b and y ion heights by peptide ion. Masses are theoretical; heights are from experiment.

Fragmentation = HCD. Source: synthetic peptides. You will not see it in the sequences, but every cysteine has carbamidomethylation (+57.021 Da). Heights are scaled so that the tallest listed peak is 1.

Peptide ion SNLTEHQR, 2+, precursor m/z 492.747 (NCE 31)
670.327:1.000 [y(5)]  202.082:0.710 [b(2)]  569.279:0.430 [y(4)]  783.411:0.430 [y(6)]  440.236:0.350 [y(3)]  175.119:0.240 [y(1)]  392.209:0.170 [y(6)^2]  303.178:0.150 [y(2)]
315.166:0.090 [b(3)]  449.230:0.080 [y(7)^2]  335.667:0.040 [y(5)^2]

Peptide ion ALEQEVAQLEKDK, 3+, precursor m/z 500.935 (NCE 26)
658.838:1.000 [y(11)^2]  594.317:0.260 [y(10)^2]  185.128:0.230 [b(2)]  715.380:0.150 [y(12)^2]  530.288:0.120 [y(9)^2]  831.457:0.120 [y(7)]  416.232:0.070 [y(7)^2]  632.361:0.060 [y(5)]
465.766:0.050 [y(8)^2]  930.525:0.050 [y(8)]  1059.568:0.050 [y(9)]  519.277:0.040 [y(4)]  760.420:0.040 [y(6)]  314.171:0.030 [b(3)]  390.235:0.030 [y(3)]  147.113:0.020 [y(1)]
262.140:0.020 [y(2)]  571.272:0.020 [b(5)]  670.341:0.020 [b(6)]  380.714:0.010 [y(6)^2]

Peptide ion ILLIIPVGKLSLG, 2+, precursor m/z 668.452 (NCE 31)
340.259:1.000 [b(3)]  770.477:0.900 [y(8)]  227.175:0.710 [b(2)]  453.344:0.550 [b(4)]  883.561:0.230 [y(9)]  385.742:0.100 [y(8)^2]  574.356:0.090 [y(6)]  566.428:0.060 [b(5)]
996.645:0.060 [y(10)]  1109.729:0.050 [y(11)]  442.284:0.040 [y(9)^2]  189.123:0.030 [y(2)]  517.334:0.030 [y(5)]  673.424:0.020 [y(7)]  1147.781:0.020 [b(11)]

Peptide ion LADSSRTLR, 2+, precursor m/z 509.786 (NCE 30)
360.212:1.000 [y(6)^2]  175.119:0.340 [y(1)]  844.452:0.180 [b(8)]  185.128:0.170 [b(2)]  417.725:0.130 [y(7)^2]  453.244:0.090 [y(8)^2]  300.155:0.050 [b(3)]  389.251:0.050 [y(3)]
731.368:0.040 [b(7)]  630.321:0.030 [b(6)]  834.443:0.020 [y(7)]  288.203:0.010 [y(2)]  316.696:0.010 [y(5)^2]  719.416:0.010 [y(6)]

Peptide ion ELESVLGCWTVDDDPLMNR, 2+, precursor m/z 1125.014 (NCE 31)
630.339:1.000 [y(5)]  1578.667:0.340 [y(13)]  1175.540:0.200 [b(10)]  975.420:0.180 [y(8)]  1361.615:0.160 [y(11)]  1691.752:0.160 [y(14)]  745.366:0.150 [y(6)]  243.134:0.130 [b(2)]
1074.492:0.130 [b(9)]  860.393:0.100 [y(7)]  289.162:0.090 [y(2)]  1521.646:0.080 [y(12)]  372.177:0.070 [b(3)]  420.202:0.070 [y(3)]  175.119:0.060 [y(1)]  558.277:0.060 [b(5)]
459.209:0.050 [b(4)]  533.286:0.020 [y(4)]  671.361:0.020 [b(6)]  1790.820:0.010 [y(15)]  1877.852:0.010 [y(16)]

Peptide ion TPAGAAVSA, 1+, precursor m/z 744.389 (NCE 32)
469.241:1.000 [b(6)]  398.203:0.530 [b(5)]  568.309:0.420 [b(7)]  327.166:0.240 [b(4)]  270.145:0.190 [b(3)]  199.108:0.150 [b(2)]  643.341:0.080 [y(8)]  177.087:0.070 [y(2)]
655.341:0.070 [b(8)]  276.155:0.020 [y(3)]

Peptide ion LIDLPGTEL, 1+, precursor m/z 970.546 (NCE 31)
516.266:1.000 [y(5)]  342.202:0.460 [b(3)]  227.175:0.070 [b(2)]  629.350:0.070 [y(6)]  362.192:0.040 [y(3)]  261.145:0.020 [y(2)]  419.214:0.020 [y(4)]  455.286:0.020 [b(4)]
839.451:0.020 [b(8)]  710.408:0.010 [b(7)]

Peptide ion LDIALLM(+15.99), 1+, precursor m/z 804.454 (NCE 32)
413.239:1.000 [b(4)]  279.137:0.620 [y(2)]  166.053:0.550 [y(1)]  342.202:0.550 [b(3)]  526.324:0.350 [b(5)]  392.221:0.140 [y(3)]  229.118:0.120 [b(2)]  463.258:0.060 [y(4)]
639.408:0.050 [b(6)]  576.343:0.030 [y(5)]

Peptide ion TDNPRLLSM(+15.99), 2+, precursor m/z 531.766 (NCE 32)
166.053:1.000 [y(1)]  732.407:0.980 [y(6)]  253.085:0.800 [y(2)]  217.082:0.520 [b(2)]  846.450:0.480 [y(7)]  810.447:0.420 [b(7)]  897.479:0.260 [b(8)]  697.363:0.170 [b(6)]
584.279:0.130 [b(5)]  961.477:0.110 [y(8)]  331.125:0.080 [b(3)]  635.354:0.080 [y(5)]  366.707:0.060 [y(6)^2]  366.169:0.050 [y(3)]  479.253:0.030 [y(4)]  423.729:0.020 [y(7)^2]

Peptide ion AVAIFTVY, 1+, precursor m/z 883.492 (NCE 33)
242.150:1.000 [b(3)]  355.234:0.380 [b(4)]  171.113:0.230 [b(2)]  281.150:0.140 [y(2)]  603.350:0.090 [b(6)]  502.302:0.060 [b(5)]  182.081:0.030 [y(1)]  529.266:0.030 [y(4)]
382.197:0.020 [y(3)]

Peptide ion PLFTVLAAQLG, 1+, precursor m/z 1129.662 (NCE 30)
459.256:1.000 [y(5)]  671.413:0.963 [b(6)]  558.329:0.927 [b(5)]  742.450:0.695 [b(7)]  358.213:0.671 [b(3)]  211.144:0.561 [b(2)]  813.487:0.476 [b(8)]  941.545:0.232 [b(9)]
572.340:0.122 [y(6)]  1054.630:0.098 [b(10)]

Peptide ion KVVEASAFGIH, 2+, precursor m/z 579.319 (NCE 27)
156.077:1.000 [y(1)]  930.468:0.969 [y(9)]  831.400:0.406 [y(8)]  1002.562:0.333 [b(10)]  1029.536:0.323 [y(10)]  702.357:0.302 [y(7)]  228.171:0.229 [b(2)]  631.320:0.219 [y(6)]
326.182:0.188 [y(3)]  327.239:0.156 [b(3)]  889.478:0.156 [b(9)]  473.251:0.146 [y(4)]  544.288:0.094 [y(5)]  269.161:0.083 [y(2)]  527.319:0.083 [b(5)]  456.282:0.073 [b(4)]
685.388:0.062 [b(7)]  614.351:0.031 [b(6)]  465.738:0.010 [y(9)^2]

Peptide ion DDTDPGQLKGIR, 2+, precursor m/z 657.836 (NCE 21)
434.772:1.000 [y(8)^2]  542.809:0.160 [y(10)^2]  868.536:0.150 [y(8)]  447.136:0.120 [b(4)]  600.323:0.100 [y(11)^2]  345.224:0.040 [y(3)]  492.285:0.030 [y(9)^2]  231.061:0.020 [b(2)]
842.353:0.020 [b(8)]  1140.553:0.010 [b(11)]